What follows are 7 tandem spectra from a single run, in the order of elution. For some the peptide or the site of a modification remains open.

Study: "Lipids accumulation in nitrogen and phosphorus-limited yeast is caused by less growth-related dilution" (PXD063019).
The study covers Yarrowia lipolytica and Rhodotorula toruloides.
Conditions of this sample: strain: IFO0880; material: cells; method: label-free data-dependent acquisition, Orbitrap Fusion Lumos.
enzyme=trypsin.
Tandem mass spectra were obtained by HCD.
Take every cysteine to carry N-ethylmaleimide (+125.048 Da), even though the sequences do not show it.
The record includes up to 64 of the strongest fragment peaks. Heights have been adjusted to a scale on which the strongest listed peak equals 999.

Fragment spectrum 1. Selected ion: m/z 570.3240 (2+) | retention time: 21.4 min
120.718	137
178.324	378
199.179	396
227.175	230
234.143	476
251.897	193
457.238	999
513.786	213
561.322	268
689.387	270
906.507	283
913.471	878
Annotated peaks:
  234.143 y2
  561.322 y5
  689.387 y6
  913.471 y8
  457.238 y8^2+
  513.786 y9^2+
  227.175 b2
  906.507 b8
  199.179 a2
Candidates, best first:
#1 LISHQVVESK [90%]
Chemical formula: C50H86N14O16
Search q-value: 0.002
Precursor neutral mass: 1138.633 Da
Order not fixed by the main ion series: S3-H4, V6-E8, S9-K10

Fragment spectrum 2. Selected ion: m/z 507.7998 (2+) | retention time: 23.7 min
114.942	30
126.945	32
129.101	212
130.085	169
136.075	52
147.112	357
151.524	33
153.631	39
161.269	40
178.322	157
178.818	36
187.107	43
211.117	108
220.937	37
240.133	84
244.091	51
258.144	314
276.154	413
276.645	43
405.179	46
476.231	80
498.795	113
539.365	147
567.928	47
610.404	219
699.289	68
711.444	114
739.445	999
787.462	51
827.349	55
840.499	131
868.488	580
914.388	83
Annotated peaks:
  147.112 y1
  276.154 y2
  476.231 y4
  787.462 y7
  539.365 b5
  610.404 b6
  739.445 b7
  868.488 b8
  129.101 y1-H2O
  130.085 y1-NH3
  258.144 y2-H2O
  211.117 b2-NH3
  498.795 prec-H2O^2+
Candidates, best first:
#1 ARLVVAEEK [85%]
Chemical formula: C44H79N13O14
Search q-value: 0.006
Precursor neutral mass: 1013.585 Da
Order not fixed by the main ion series: A1-R2, L3-V5

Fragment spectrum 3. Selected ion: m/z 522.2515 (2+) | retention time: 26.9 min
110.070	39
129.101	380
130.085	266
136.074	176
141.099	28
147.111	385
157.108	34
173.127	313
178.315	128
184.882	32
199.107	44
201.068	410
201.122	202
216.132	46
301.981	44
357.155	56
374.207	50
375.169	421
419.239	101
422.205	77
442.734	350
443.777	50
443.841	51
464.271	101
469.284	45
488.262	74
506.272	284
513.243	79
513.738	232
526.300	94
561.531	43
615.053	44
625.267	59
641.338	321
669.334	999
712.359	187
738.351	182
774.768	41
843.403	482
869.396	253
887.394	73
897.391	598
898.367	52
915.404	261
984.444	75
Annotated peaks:
  147.111 y1
  375.169 y2
  625.267 y4
  887.394 y6
  419.239 b3
  506.272 b4
  669.334 b5
  897.391 b6
  129.101 y1-H2O
  130.085 y1-NH3
  357.155 y2-H2O
  488.262 b4-H2O
  641.338 a5
  869.396 a6
  513.243 prec-H2O^2+
  513.738 prec-NH3^2+
  136.074 immonium Y
Candidates, best first:
#1 RYVSYCK [80%]
Precursor neutral mass: 1042.488 Da

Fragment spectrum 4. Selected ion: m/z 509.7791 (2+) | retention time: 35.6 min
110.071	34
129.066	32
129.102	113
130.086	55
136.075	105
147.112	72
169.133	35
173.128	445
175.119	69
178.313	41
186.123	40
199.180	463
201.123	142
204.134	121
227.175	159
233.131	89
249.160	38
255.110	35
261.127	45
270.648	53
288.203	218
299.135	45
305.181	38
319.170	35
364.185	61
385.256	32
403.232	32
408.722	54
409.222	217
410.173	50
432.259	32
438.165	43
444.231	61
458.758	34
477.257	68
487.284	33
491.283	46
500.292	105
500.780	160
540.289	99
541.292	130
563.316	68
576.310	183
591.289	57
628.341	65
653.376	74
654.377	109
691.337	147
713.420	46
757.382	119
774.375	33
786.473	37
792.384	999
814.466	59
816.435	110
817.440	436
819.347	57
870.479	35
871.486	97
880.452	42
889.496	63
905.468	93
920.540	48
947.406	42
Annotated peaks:
  175.119 y1
  319.170 y3
  432.259 y4
  576.310 y6
  691.337 y7
  792.384 y8
  905.468 y9
  227.175 b2
  774.375 y8-H2O
  444.231 y9-H2O^2+
  199.180 a2
  500.780 prec-H2O^2+
Candidates, best first:
#1 IITDGSLGSR [95%]
Chemical formula: C42H75N13O16
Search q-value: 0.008
Precursor neutral mass: 1017.544 Da
Order not fixed by the main ion series: G5-S6, G8-S9
Probably co-isolated: TVYLHDLR [z=2] - b2 201.123, y2 288.203, b3 364.185, y3 403.232, y4 540.289, y5 653.376, y6 816.435

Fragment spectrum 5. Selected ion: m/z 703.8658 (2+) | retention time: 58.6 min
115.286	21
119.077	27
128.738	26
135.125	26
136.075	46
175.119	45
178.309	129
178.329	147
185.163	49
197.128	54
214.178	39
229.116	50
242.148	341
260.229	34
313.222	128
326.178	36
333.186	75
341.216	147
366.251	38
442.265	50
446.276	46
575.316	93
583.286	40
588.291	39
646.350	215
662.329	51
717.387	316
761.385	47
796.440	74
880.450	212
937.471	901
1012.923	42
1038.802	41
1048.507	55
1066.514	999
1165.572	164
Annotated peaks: -
Candidates, best first: unidentified
Precursor neutral mass: 1405.717 Da

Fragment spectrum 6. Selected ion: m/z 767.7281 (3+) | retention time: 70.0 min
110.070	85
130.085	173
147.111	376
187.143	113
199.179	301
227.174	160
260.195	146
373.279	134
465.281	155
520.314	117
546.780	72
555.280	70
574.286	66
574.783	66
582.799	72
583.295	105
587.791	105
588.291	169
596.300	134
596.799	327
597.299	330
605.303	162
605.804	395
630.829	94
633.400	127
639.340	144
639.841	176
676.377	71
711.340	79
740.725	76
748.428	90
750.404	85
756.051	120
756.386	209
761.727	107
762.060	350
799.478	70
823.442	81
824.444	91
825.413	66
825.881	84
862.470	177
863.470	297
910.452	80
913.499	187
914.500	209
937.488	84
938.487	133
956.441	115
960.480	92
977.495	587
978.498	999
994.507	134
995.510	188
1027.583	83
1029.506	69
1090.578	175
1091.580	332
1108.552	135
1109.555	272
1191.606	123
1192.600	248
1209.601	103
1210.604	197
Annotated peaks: -
Candidates, best first: none found
Precursor neutral mass: 2300.162 Da
Some peaks fit a peptide that may have been co-isolated: IITHPNFNGNTLDNDIM(ox)LIK [z=3] - y1 147.111, b2 227.174, y2 260.195, y3 373.279, b4 465.281, y4 520.314, y5 633.400, b6 676.377, y6 748.428, b7 823.442, y7 862.470, b8 937.488, y8 977.495, b9 994.507, y9 1090.578, b10 1108.552, b11 1209.601

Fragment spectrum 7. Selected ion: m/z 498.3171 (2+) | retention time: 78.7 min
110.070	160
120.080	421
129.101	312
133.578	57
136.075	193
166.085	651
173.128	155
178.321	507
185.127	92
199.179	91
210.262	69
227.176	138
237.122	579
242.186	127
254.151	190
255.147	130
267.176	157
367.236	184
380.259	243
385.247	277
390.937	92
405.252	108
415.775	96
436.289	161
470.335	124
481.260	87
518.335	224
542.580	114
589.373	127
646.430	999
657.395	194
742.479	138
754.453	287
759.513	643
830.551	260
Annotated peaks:
  754.453 y6
  242.186 b2
  518.335 b4
  589.373 b5
  129.101 y1-H2O
  120.080 immonium F
  136.075 immonium Y
Candidates, best first:
#1 LKLYALFK [30%]
Precursor neutral mass: 994.620 Da